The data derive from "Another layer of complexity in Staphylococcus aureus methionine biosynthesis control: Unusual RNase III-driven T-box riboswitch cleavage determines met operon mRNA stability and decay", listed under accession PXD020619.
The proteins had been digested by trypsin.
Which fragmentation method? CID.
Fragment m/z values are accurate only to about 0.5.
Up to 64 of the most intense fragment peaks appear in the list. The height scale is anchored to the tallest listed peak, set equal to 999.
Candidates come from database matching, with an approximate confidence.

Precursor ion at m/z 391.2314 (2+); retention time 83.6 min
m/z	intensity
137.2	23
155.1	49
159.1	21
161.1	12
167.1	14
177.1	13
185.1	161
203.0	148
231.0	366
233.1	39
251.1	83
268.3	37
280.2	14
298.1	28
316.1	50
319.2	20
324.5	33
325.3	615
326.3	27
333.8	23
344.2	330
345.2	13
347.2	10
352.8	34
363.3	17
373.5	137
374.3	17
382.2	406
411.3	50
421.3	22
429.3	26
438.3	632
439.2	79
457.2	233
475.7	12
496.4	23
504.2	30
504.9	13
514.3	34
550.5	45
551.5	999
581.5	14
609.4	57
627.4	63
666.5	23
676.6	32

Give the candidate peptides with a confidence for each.
DDLLGLK[+8.0142]
Chance of being right: 99%

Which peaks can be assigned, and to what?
[(155.1, "y(1) +K[+8.0142]"), (268.3, "y(2) +L"), (325.3, "y(3) +G"), (438.3, "y(4) +L"), (551.5, "y(5) +L"), (666.5, "y(6) +D"), (333.8, "y(6)++"), (231.0, "b(2) +DD"), (344.2, "b(3) +L"), (457.2, "b(4) +L"), (514.3, "b(5) +G"), (627.4, "b(6) +L"), (137.2, "y(1)-H2O"), (251.1, "y(2)-NH3"), (421.3, "y(4)-NH3"), (496.4, "b(5)-H2O"), (609.4, "b(6)-H2O"), (203.0, "a(2)"), (316.1, "a(3)"), (382.2, "prec-H2O++")]

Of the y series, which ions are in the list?
y1, y2, y3, y4, y5 and y6.

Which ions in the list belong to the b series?
b2, b3, b4, b5 and b6.